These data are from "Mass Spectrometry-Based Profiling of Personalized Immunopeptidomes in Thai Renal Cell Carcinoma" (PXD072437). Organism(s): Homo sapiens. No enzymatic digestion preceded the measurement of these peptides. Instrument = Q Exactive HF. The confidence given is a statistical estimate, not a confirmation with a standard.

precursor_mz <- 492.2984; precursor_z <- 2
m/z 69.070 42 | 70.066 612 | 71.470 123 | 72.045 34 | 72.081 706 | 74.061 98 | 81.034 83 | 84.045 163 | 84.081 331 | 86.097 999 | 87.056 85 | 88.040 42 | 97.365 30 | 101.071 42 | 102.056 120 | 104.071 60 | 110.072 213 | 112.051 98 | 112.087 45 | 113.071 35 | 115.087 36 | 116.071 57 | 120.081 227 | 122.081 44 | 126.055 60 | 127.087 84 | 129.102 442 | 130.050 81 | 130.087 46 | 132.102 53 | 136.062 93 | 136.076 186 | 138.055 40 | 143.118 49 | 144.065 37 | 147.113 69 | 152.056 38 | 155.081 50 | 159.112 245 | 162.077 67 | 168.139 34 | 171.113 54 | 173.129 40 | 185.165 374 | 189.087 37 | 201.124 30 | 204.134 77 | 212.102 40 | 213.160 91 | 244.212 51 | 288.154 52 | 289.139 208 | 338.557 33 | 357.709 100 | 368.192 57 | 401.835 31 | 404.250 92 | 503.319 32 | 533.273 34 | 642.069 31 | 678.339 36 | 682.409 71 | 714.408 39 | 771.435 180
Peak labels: y1+ +K (147.11), y2+ +G (204.13), y4+ +SI (404.25), y5+ +V (503.32), y7+ +PN (714.41), y7++ (357.71), y8+ +G (771.44), b2+ +VL (213.16), y1-H2O+ (129.10), y1-NH3+ (130.09), a2+ (185.17), internal GP-CO (127.09), internal LG-CO (143.12), internal GP (155.08), internal LG (171.11), internal SI-CO (173.13), internal SI (201.12), internal PN (212.10), internal GPNV (368.19), imm. P (70.07), imm. V (72.08), imm. K-NH3 (84.08), imm. L/I (86.10), imm. N (87.06)
Peptide call: VLGPNVSIGK
How sure: almost certain
Calculated mass: 982.5811 Da; Matched intensity: 60%; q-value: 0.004; Neutral mass: 982.582 Da